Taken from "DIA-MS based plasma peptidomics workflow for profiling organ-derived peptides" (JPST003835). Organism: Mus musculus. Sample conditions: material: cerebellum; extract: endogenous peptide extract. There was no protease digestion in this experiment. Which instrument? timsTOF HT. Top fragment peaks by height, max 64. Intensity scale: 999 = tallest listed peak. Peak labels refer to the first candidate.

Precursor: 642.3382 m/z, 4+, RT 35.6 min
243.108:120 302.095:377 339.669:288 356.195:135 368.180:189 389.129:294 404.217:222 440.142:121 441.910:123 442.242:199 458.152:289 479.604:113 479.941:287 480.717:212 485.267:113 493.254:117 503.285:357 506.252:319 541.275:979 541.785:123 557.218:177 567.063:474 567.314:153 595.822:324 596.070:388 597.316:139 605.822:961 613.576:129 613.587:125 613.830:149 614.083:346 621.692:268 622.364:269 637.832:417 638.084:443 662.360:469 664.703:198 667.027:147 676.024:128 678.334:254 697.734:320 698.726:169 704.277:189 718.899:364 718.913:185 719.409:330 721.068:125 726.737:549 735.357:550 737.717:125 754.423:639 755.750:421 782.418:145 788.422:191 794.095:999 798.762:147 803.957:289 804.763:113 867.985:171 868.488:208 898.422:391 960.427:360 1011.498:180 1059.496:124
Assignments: y2 243.108, y3 356.195, y5 541.275, y6 678.334, y6^2 339.669, y7 735.357, y7^2 368.180, y8 898.422, y9 1011.498, y9^2 506.252, y11^2 605.822, y11^3 404.217, y12^2 662.360, y12^3 441.910, y13^2 718.899, y13^3 479.604, y14^2 754.423, y14^3 503.285, y15^2 803.957, y16^2 867.985, y17^3 621.692, y18^3 664.703, y19^3 697.734, y20^3 726.737, y21^3 755.750, y21^4 567.063, y22^3 794.095, y22^4 595.822, y23^4 613.576, b3 302.095, b4 389.129, b7 704.277, b9 960.427, b9^2 480.717, b10 1059.496, b19^3 676.024, b21^3 737.717, y11-NH3^2 597.316, b5-H2O 458.152, b6-H2O 557.218, prec-H2O^4 637.832, prec-NH3^4 638.084, y12^3 isotope 442.242, y21^4 isotope 567.314, y22^4 isotope 596.070, y23^4 isotope 613.830, y23^4 2nd isotope 614.083, y16^2 isotope 868.488
Interpretation: DADSSVEKQVALLKALYGHGQISH
Probability: 99%
Modified residues: none | Theoretical neutral mass: 2565.3187 Da | Precursor error: +1.9 ppm | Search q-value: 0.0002 | Precursor neutral mass: 2565.324 Da